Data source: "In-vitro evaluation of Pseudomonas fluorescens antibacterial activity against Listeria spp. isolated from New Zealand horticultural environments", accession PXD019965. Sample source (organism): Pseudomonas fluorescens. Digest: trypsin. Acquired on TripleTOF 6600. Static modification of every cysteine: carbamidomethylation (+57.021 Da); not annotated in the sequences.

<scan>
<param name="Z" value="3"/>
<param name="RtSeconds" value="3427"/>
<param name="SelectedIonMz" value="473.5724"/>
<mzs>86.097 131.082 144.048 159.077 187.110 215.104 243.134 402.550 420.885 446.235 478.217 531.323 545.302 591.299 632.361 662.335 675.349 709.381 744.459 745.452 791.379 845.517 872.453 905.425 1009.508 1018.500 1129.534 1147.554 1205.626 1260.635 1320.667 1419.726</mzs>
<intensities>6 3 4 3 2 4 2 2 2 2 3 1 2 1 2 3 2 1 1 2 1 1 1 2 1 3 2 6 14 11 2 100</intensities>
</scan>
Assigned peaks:
478.217: y4
591.299: y5 +L
662.335: y6 +A
791.379: y7 +E
905.425: y8 +N
1018.500: y9 +L
1147.554: y10 +E
1260.635: y11 +I
420.885: y11+++
159.077: b2 +SA
1129.534: y10-H2O
131.082: a2
86.097: immonium L/I
Match: SAIELNEALHAHN - firm
Intensity explained: 24%
Cleavages seen: 8 of 12
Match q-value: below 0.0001
Observed mass: 1417.695 Da
Order not shown by the fragments: S1-A2, H10-N13